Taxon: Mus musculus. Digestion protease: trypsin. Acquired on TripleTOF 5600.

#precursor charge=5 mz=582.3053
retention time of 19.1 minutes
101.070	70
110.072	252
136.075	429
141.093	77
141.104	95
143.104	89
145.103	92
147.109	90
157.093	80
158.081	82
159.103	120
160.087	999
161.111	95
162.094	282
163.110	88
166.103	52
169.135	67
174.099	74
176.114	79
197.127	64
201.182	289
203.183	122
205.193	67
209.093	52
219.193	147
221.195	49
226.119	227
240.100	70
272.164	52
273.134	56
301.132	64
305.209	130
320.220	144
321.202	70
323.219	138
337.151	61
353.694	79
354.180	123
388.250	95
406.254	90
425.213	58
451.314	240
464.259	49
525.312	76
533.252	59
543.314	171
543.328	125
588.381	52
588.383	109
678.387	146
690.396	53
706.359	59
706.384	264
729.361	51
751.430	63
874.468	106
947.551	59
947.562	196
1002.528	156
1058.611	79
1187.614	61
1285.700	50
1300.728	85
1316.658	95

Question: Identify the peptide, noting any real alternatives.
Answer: [+304.2054]-THYPAQQGEYQPQQPVYHK[+304.2054] (very high)

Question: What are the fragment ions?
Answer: 101.07 -> imm Q | 110.07 -> imm H | 136.08 -> imm Y | 272.16 -> b2++ | 353.69 -> b3++ | 406.25 -> b1 | 425.21 -> int(PAQQ) | 451.31 -> y1 | 525.31 -> b2-H2O | 543.31 -> b2 | 588.38 -> y2 | 678.39 -> a3 | 706.38 -> b3 | 751.43 -> y3 | 874.47 -> b5 | 947.56 -> y5 | 1002.53 -> b6 | 1058.61 -> y6-NH3 | 1187.61 -> b8 | 1300.73 -> y8 | 1316.66 -> b9

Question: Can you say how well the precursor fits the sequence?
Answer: The error is -0.8 ppm relative to the theoretical m/z of 582.3058.

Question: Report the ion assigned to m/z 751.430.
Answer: You are looking at y3 at m/z 751.430, which corresponds to the last 3 residues (YHK), charge 1+.

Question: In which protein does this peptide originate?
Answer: BAG family molecular chaperone regulator 3 (Bag3, Q9JLV1), residues 237 to 255.